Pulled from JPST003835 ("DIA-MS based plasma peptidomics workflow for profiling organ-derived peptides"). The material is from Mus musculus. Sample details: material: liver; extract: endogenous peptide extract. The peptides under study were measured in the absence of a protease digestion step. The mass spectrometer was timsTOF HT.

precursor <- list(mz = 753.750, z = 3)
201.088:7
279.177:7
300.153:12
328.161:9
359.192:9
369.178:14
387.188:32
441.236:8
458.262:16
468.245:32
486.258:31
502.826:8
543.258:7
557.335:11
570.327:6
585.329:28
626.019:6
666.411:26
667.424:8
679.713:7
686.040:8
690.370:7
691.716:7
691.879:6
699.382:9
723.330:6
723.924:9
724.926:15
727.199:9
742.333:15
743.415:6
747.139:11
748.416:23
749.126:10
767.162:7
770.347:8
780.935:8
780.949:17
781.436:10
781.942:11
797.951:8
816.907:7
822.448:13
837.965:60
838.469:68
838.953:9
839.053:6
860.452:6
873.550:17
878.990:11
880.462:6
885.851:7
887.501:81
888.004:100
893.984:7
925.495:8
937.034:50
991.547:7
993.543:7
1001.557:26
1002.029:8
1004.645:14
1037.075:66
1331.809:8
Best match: SVAEVVNNDPMVGSKLKVIFL - very likely, 90%
Mods: none; Chemical formula: C102H171N25O30S; Monoisotopic mass: 2258.2344 Da; Intensity explained: 69%; Backbone bonds with an ion: 9 of 20; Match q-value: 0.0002; Protein: Glycogen phosphorylase, liver form (Pygl, Q9ET01); Position in protein: 626-646
Fragment annotation:
201.088:7 "int(AE)"
279.177:7 "unassigned"
300.153:12 "int(VAE)"
328.161:9 "int(VNN)"
359.192:9 "a4"
369.178:14 "b4-H2O"
387.188:32 "b4"
441.236:8 "unassigned"
458.262:16 "a5"
468.245:32 "b5-H2O"
486.258:31 "b5"
502.826:8 "y9^2+"
543.258:7 "unassigned"
557.335:11 "unassigned"
570.327:6 "unassigned"
585.329:28 "b6"
626.019:6 "unassigned"
666.411:26 "y12^2+"
667.424:8 "unassigned"
679.713:7 "unassigned"
686.040:8 "unassigned"
690.370:7 "unassigned"
691.716:7 "y19^3+"
691.879:6 "unassigned"
699.382:9 "unassigned"
723.330:6 "unassigned"
723.924:9 "y13^2+"
724.926:15 "unassigned"
727.199:9 "unassigned"
742.333:15 "unassigned"
743.415:6 "unassigned"
747.139:11 "unassigned"
748.416:23 "unassigned"
749.126:10 "unassigned"
767.162:7 "unassigned"
770.347:8 "unassigned"
780.935:8 "unassigned"
780.949:17 "y14^2+"
781.436:10 "unassigned"
781.942:11 "unassigned"
797.951:8 "unassigned"
816.907:7 "unassigned"
822.448:13 "unassigned"
837.965:60 "y15^2+"
838.469:68 "y15^2+ isotope"
838.953:9 "unassigned"
839.053:6 "unassigned"
860.452:6 "unassigned"
873.550:17 "unassigned"
878.990:11 "y16-NH3^2+"
880.462:6 "unassigned"
885.851:7 "unassigned"
887.501:81 "y16^2+"
888.004:100 "y16^2+ isotope"
893.984:7 "unassigned"
925.495:8 "b18-H2O^2+"
937.034:50 "y17^2+"
991.547:7 "unassigned"
993.543:7 "unassigned"
1001.557:26 "y18^2+"
1002.029:8 "unassigned"
1004.645:14 "y9"
1037.075:66 "y19^2+"
1331.809:8 "y12"